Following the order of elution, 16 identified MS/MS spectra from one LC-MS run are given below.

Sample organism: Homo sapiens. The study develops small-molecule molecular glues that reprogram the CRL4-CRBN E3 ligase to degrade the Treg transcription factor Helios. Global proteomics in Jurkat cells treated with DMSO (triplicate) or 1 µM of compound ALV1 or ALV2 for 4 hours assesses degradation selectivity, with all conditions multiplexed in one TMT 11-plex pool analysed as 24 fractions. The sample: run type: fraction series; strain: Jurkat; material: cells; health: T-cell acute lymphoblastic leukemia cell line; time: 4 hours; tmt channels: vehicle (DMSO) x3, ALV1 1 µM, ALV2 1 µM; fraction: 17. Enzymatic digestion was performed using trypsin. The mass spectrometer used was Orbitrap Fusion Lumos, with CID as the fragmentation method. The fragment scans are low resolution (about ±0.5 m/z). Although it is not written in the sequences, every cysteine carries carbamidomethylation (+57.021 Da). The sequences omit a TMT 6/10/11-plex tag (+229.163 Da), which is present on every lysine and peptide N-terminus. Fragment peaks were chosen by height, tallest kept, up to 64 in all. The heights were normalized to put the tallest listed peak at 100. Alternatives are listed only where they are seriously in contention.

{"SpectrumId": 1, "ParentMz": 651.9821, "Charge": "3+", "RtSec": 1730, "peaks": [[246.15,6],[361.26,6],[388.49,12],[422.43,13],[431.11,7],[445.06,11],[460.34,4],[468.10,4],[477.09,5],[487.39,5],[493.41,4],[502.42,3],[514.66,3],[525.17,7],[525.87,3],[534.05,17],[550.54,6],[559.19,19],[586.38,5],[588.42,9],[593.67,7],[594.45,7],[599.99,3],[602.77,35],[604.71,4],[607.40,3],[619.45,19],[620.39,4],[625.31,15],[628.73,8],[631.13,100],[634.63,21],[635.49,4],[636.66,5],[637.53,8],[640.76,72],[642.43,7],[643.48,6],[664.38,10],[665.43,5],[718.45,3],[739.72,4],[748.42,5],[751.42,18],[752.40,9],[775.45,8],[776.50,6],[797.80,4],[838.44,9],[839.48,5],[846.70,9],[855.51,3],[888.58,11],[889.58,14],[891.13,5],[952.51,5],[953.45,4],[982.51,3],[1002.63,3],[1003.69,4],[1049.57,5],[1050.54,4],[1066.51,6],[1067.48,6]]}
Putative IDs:
* INM[Oxidation]NGINNSSGM[Oxidation]VDAR, 99%
Elemental formula: C74[13C]4H133N24[15N]O29S2
From protein: Ubiquitin-conjugating enzyme E2 variant 2 (UBE2V2, Q15819)
Ions assigned: y2 = 246.15, y3 = 361.26, y4 = 460.34, y5 = 607.40, y6 = 664.38, y7 = 751.42, y8 = 838.44, y9 = 952.51, y10 = 1066.51, y10++ = 534.05, b4 = 718.45, b5 = 775.45, b5++ = 388.49, b6 = 888.58, b7 = 1002.63, b8++ = 559.19, b9++ = 602.77, b3-H2O = 586.38, y7 13C = 752.40, y8 13C = 839.48, y9 13C = 953.45

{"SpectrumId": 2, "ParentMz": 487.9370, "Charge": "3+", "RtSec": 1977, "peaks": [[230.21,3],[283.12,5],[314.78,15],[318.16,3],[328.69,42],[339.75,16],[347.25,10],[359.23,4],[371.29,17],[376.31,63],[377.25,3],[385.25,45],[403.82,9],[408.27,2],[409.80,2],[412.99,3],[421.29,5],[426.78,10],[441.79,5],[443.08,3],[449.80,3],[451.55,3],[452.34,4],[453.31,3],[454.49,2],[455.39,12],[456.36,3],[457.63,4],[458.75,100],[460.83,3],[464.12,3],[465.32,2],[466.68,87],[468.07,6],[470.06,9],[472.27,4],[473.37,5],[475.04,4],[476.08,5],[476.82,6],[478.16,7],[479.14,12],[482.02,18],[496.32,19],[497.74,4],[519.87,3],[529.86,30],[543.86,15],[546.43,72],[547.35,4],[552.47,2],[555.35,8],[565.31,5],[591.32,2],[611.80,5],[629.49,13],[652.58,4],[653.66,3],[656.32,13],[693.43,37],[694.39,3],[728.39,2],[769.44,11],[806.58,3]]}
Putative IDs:
* EHCLM[Oxidation]GIK, 99%
Elemental formula: C57[13C]8H110N14[15N]2O17S2
From protein: N(6)-adenosine-methyltransferase non-catalytic subunit METTL14 (METTL14, Q9HCE5)
Ions assigned: y1 = 376.31, y3 = 546.43, y4 = 693.43, y4++ = 347.25, y5 = 806.58, y5++ = 403.82, y7++ = 552.47, b1 = 359.23, b2 = 496.32, b3 = 656.32, b3++ = 328.69, b4 = 769.44, b4++ = 385.25, b5++ = 458.75, b7++ = 543.86, prec-H2O+++ = 482.02, y1 13C = 377.25, y3 13C = 547.35, y4 13C = 694.39

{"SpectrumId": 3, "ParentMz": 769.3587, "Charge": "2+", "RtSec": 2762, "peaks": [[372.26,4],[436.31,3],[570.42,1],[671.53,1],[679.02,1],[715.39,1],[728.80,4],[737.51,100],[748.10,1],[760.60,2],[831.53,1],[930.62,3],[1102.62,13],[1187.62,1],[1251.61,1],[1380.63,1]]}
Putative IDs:
* GPWTCVGDM[Oxidation]NR, 90%
Elemental formula: C61[13C]4H101N18[15N]O20S2
From protein: Deoxyribonuclease-2-alpha (DNASE2, O00115)
Ions assigned: y3 = 436.31, y10 = 1251.61, b3 = 570.42, b4 = 671.53, b5 = 831.53, b6 = 930.62, b8 = 1102.62

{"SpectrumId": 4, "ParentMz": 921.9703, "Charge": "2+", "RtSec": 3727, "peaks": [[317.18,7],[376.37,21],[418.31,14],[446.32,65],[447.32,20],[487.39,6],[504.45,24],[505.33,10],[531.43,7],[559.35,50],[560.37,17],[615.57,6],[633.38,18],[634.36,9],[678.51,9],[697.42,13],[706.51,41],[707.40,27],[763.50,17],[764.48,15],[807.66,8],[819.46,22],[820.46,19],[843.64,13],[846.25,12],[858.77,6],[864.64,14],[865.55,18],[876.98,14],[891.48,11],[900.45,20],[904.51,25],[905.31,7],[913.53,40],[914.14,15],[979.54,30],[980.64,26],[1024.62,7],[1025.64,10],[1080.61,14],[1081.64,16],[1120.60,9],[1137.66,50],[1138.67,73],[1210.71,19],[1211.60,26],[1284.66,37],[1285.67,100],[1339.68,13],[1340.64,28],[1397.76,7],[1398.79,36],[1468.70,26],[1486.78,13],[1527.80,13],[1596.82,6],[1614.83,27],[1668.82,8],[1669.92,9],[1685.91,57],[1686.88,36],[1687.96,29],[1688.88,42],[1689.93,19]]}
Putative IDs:
* SEIFGTCGEEQK, 99%
Elemental formula: C73[13C]8H129N17[15N]2O27S
From protein: Microtubule-actin cross-linking factor 1, isoforms 6/7 (MACF1, O94854)
Ions assigned: y1 = 376.37, y2 = 504.45, y3 = 633.38, y5 = 819.46, y6 = 979.54, y7 = 1080.61, y8 = 1137.66, y9 = 1284.66, y10 = 1397.76, b1 = 317.18, b2 = 446.32, b3 = 559.35, b4 = 706.51, b5 = 763.50, b6 = 864.64, b7 = 1024.62, b8 = 1081.64, b9 = 1210.71, b10 = 1339.68, y2-NH3 = 487.39, y3-H2O = 615.57, y8-NH3 = 1120.60, a2 = 418.31, a3 = 531.43, a4 = 678.51, b2 13C = 447.32, y2 13C = 505.33, b3 13C = 560.37, y3 13C = 634.36

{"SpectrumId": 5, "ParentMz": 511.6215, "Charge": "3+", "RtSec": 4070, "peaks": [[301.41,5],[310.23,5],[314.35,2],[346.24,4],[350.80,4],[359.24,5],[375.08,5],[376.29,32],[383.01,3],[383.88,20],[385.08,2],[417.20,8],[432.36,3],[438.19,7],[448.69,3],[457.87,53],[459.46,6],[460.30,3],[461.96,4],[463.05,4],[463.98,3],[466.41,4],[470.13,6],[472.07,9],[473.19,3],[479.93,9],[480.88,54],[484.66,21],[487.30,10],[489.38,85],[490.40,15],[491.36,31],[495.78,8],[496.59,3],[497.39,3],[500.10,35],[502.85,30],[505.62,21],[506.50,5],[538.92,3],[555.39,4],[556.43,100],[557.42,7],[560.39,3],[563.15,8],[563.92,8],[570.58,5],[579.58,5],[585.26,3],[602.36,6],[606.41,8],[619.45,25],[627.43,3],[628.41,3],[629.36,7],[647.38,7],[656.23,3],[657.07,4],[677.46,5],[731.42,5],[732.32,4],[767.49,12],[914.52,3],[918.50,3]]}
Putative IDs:
* VQVPNM[Oxidation]QDK, 99%
Elemental formula: C60[13C]8H115N15[15N]2O20S
From protein: Splicing factor 3A subunit 1 (SF3A1, Q15459)
Ions assigned: y1 = 376.29, y2 = 491.36, y3 = 619.45, y4++ = 383.88, y6++ = 489.38, y7++ = 538.92, b3 = 556.43, b5 = 767.49, b6 = 914.52, b6++ = 457.87, prec-H2O+++ = 505.62, b3 13C = 557.42

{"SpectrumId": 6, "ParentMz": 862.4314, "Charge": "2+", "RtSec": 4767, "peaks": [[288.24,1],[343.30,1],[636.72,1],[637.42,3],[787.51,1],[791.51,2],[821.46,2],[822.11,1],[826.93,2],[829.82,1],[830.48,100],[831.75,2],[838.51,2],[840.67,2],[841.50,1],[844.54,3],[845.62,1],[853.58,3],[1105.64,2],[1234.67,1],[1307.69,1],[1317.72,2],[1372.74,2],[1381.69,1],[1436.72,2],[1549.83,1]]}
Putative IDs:
* LM[Oxidation]EQCASLEELR, 90%
Elemental formula: C68[13C]4H123N18[15N]O25S2
From protein: Protein adenylyltransferase SelO, mitochondrial (SELENOO, Q9BVL4)
Ions assigned: y2 = 288.24, b1 = 343.30, b9 = 1307.69, b10 = 1436.72, b11 = 1549.83, prec-H2O++ = 853.58

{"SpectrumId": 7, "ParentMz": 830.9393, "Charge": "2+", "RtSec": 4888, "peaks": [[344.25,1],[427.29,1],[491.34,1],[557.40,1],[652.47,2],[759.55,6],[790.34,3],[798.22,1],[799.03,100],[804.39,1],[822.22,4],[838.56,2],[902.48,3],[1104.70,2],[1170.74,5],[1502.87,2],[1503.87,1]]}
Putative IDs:
* NM[Oxidation]PQADAMVLVAR, 90%
Elemental formula: C67[13C]4H122N19[15N]O21S2
From protein: Nuclear receptor coactivator 5 (NCOA5, Q9HCD5)
Ions assigned: y5 = 557.40, y11 = 1170.74, b1 = 344.25, b2 = 491.34, b6 = 902.48, b8 = 1104.70, prec-H2O++ = 822.22

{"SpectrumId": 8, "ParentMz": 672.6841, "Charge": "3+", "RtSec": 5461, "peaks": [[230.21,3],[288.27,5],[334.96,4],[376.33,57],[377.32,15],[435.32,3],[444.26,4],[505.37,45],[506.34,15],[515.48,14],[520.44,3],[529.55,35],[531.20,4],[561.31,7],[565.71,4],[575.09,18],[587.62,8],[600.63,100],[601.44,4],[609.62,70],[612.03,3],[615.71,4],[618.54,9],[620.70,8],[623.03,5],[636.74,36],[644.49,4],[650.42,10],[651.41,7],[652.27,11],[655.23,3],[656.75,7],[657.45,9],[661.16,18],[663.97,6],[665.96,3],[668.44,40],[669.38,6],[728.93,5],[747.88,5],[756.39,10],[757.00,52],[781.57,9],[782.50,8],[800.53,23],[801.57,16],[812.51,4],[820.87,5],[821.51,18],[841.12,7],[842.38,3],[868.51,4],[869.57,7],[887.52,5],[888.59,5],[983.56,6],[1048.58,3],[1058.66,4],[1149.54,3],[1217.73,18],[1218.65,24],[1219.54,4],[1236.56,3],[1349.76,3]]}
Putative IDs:
* GLDEGVSCTSIYEK, 99%
Elemental formula: C81[13C]8H144N18[15N]2O30S
From protein: Polyamine-transporting ATPase 13A3 (ATP13A3, Q9H7F0)
Ions assigned: y1 = 376.33, y2 = 505.37, y3 = 668.44, y3++ = 334.96, y4 = 781.57, y5 = 868.51, b4 = 644.49, b6 = 800.53, b7 = 887.52, b7++ = 444.26, b9++ = 575.09, b10++ = 618.54, b12++ = 756.39, b13++ = 820.87, y3-H2O = 650.42, b7-H2O = 869.57, b10-H2O = 1217.73, b11-H2O++ = 665.96, b8-H2O++ or b3 = 515.48, y1 13C = 377.32, y2 13C = 506.34, y3 13C = 669.38

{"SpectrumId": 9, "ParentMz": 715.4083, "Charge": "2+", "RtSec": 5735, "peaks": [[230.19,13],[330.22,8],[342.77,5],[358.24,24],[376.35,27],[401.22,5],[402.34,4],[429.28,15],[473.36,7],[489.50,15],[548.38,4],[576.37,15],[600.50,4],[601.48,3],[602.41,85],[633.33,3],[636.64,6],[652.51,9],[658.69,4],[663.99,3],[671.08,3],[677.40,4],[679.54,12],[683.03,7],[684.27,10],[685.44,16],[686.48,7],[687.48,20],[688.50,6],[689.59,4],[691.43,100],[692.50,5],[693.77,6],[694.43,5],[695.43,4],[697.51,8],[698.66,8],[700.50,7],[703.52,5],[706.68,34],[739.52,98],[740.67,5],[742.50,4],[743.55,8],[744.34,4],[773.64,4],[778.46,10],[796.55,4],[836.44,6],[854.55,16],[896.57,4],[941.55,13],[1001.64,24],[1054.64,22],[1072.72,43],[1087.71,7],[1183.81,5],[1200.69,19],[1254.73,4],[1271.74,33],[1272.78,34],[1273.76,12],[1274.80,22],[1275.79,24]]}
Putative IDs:
* QAFDSYLK, 99%
Elemental formula: C61[13C]8H106N12[15N]2O18
From protein: Integrator complex subunit 6-like (INTS6L, Q5JSJ4)
Ions assigned: y1 = 376.35, y2 = 489.50, y3 = 652.51, y4 = 739.52, y5 = 854.55, y6 = 1001.64, y7 = 1072.72, b1 = 358.24, b2 = 429.28, b3 = 576.37, b4 = 691.43, b5 = 778.46, b6 = 941.55, b7 = 1054.64, a1 = 330.22, a3 = 548.38, prec-H2O++ = 706.68, b4 13C = 692.50, y4 13C = 740.67

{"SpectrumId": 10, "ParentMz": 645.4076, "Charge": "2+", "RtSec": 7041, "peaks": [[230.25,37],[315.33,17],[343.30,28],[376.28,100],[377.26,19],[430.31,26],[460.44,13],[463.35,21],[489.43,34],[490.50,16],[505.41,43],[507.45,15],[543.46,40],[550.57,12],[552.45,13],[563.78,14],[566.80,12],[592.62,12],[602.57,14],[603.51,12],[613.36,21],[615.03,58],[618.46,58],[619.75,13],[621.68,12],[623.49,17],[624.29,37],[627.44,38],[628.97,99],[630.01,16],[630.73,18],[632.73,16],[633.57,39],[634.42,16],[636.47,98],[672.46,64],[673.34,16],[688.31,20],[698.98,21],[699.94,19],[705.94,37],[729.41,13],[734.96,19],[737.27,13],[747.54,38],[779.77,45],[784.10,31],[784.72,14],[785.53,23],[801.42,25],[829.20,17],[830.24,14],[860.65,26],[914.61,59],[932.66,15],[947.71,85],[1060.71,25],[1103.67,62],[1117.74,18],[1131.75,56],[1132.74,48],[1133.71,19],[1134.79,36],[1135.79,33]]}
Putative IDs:
* LSLEELK, 90%
* LTVEELK, 5%
Elemental formula: C53[13C]8H106N10[15N]2O17
From protein: Organic anion transporter 3 (SLC22A8, Q8TCC7)
Ions assigned, taking the likeliest candidate: y1 = 376.28, y2 = 489.43, y3 = 618.46, y4 = 747.54, y5 = 860.65, y6 = 947.71, b1 = 343.30, b2 = 430.31, b3 = 543.46, b4 = 672.46, b5 = 801.42, b6 = 914.61, a1 = 315.33, prec-H2O++ = 636.47, y1 13C = 377.26, b4 13C = 673.34

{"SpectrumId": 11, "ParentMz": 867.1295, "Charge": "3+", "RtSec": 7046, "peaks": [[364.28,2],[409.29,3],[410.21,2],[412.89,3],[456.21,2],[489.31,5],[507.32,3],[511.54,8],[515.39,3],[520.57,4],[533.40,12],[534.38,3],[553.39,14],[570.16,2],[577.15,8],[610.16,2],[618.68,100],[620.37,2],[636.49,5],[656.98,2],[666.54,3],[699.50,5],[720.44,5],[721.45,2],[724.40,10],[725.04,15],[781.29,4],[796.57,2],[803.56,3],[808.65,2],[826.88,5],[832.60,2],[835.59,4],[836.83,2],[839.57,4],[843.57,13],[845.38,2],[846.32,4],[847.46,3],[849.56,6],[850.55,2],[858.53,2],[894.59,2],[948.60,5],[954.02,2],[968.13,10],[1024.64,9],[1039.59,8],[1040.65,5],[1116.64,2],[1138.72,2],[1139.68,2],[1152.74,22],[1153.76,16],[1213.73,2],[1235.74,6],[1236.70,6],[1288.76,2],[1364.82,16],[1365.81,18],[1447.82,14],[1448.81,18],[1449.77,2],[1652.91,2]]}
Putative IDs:
* TTTPPPSQIPDPPFSSPITPHR, 90%
Elemental formula: C115[13C]4H184N29[15N]O35
From protein: Neurobeachin-like protein 1 (NBEAL1, Q6ZS30)
Ions assigned: y3 = 409.29, y6 = 720.44, y8 = 894.59, y10 = 1138.72, y11 = 1235.74, y11++ = 618.68, y13 = 1447.82, y13++ = 724.40, b3 = 533.40, b8 = 1039.59, b9 = 1152.74, b11 = 1364.82, y9-NH3 = 1024.64, b3-H2O = 515.39, a5 = 699.50, b3 13C = 534.38, y6 13C = 721.45, b8 13C = 1040.65, y10 13C = 1139.68, b9 13C = 1153.76

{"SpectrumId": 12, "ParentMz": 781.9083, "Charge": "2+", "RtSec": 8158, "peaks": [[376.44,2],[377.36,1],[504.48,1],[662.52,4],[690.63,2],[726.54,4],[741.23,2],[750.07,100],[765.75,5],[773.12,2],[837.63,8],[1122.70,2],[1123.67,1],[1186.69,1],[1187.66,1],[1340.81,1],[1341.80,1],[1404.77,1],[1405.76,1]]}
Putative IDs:
* FSM[Oxidation]DFWQK, 90%
Elemental formula: C68[13C]8H109N13[15N]2O18S
From protein: Polycomb protein EED (EED, O75530)
Ions assigned: y1 = 376.44, y2 = 504.48, y3 = 690.63, y4 = 837.63, b4 = 726.54

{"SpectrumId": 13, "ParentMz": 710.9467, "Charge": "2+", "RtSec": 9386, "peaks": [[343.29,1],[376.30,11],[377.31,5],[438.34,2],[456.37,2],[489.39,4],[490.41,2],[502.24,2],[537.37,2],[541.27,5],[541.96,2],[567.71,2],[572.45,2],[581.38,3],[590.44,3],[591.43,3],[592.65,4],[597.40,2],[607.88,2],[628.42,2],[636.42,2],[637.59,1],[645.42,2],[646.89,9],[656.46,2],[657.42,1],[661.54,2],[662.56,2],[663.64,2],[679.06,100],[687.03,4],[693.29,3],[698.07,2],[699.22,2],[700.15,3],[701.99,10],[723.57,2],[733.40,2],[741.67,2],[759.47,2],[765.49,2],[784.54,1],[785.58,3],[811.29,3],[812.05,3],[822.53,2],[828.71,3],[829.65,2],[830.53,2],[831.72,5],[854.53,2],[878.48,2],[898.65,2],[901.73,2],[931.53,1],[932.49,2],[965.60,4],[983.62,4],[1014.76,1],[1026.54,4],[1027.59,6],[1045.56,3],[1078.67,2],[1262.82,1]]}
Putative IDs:
* ILSLELM[Oxidation]K, 90%
Elemental formula: C59[13C]8H119N11[15N]2O17S
From protein: Hyaluronan mediated motility receptor (HMMR, O75330)
Ions assigned: y1 = 376.30, y3 = 636.42, y4 = 765.49, y5 = 878.48, y6 = 965.60, y7 = 1078.67, b2 = 456.37, b5 = 785.58, b7 = 1045.56, b7-H2O = 1027.59, prec-H2O++ = 701.99

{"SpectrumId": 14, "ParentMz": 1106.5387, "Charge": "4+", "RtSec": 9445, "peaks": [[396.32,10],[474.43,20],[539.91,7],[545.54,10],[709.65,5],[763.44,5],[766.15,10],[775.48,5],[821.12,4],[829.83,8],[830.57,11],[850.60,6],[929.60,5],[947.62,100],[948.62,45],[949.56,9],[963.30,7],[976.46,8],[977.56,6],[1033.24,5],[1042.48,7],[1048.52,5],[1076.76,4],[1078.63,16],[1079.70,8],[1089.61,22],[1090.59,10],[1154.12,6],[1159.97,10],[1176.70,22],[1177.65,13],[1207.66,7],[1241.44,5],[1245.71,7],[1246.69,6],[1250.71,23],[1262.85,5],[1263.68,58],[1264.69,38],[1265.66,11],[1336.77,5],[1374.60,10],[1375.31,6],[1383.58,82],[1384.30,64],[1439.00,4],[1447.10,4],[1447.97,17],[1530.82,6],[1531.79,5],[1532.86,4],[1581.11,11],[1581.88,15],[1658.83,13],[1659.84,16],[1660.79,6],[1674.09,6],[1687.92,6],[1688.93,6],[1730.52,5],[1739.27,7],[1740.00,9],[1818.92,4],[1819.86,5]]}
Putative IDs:
* NQMGDSNISSPGLQPSTQLSNLGSTETLEEMPSGSQDK, 90%
Elemental formula: C176[13C]8H302N48[15N]2O71S2
From protein: mRNA-decapping enzyme 1A (DCP1A, Q9NPI6)
Ions assigned: y5 = 763.44, y6 = 850.60, y7 = 947.62, y8 = 1078.63, y8++ = 539.91, y9 = 1207.66, y10 = 1336.77, y18++ = 1076.76, y24++ = 1383.58, y28++ = 1581.11, b5 = 775.48, b7 = 976.46, b8 = 1089.61, b8++ = 545.54, b10 = 1263.68, b13 = 1530.82, b13++ = 766.15, b14 = 1658.83, y7-H2O = 929.60, b10-H2O = 1245.71, y7++ or y2-NH3 = 474.43, b9 or y20++ = 1176.70, y7 13C = 948.62, b7 13C = 977.56, y8 13C = 1079.70, b8 13C = 1090.59, b10 13C = 1264.69, b13 13C = 1531.79

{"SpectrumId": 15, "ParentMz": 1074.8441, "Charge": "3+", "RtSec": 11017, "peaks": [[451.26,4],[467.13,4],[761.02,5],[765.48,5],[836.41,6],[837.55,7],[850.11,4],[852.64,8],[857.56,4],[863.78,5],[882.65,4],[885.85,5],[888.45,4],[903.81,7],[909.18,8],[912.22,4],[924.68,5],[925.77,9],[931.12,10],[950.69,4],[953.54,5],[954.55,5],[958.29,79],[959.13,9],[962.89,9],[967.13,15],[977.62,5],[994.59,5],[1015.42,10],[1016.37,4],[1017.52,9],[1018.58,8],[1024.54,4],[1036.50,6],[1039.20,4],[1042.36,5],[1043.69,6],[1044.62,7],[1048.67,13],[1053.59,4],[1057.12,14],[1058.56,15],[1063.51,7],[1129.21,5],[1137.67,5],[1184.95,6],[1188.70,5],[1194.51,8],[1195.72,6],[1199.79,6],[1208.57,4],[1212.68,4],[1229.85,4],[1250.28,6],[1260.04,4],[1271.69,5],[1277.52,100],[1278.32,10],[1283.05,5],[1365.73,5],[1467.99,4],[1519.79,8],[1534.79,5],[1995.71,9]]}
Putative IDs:
* HTSSTDGTITSSDPGLEILNMASCDLDR, 90%
Elemental formula: C128[13C]4H217N36[15N]O52S2
From protein: Inositol 1,4,5-triphosphate receptor associated 2 (IRAG2, Q12912)
Ions assigned: y6 = 765.48, y7 = 836.41, y8 = 967.13, y10 = 1194.51, y15++ = 852.64, y17++ = 953.54, b13 = 1519.79, b15++ = 837.55, b17++ = 958.29, b18++ = 1015.42, b22++ = 1229.85, y9-H2O = 1063.51, b10-H2O = 1212.68

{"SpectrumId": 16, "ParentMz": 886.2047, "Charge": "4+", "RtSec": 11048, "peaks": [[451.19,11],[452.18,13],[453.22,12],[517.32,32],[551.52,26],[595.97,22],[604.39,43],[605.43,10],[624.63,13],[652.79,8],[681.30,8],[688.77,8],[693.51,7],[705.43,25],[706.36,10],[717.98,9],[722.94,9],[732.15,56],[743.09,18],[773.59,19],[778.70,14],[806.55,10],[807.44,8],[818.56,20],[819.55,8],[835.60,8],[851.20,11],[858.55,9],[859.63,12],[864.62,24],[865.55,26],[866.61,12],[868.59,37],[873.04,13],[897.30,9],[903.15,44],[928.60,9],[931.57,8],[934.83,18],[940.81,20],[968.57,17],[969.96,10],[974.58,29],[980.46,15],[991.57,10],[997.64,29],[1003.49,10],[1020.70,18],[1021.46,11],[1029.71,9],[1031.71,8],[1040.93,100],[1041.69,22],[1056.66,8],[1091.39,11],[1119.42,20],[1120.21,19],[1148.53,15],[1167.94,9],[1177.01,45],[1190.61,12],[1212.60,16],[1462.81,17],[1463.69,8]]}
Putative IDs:
* FGAMGGGGPSAAGGGTPQPTATPTLNQLLTSPSSAR, 90%
Elemental formula: C148[13C]4H246N43[15N]O51S
From protein: AT-rich interactive domain-containing protein 1A (ARID1A, O14497)
Ions assigned: y5 = 517.32, y6 = 604.39, y7 = 705.43, y8 = 818.56, y9 = 931.57, y14++ = 743.09, y20++ = 1040.93, y21++ = 1091.39, y24++ = 1177.01, b5 = 693.51, b8 = 864.62, b12 = 1190.61, b14++ = 652.79, b16 = 1462.81, b16++ = 732.15, b22++ = 1029.71, b18-H2O++ = 835.60, y6 13C = 605.43, y7 13C = 706.36, y8 13C = 819.55, b16 13C = 1463.69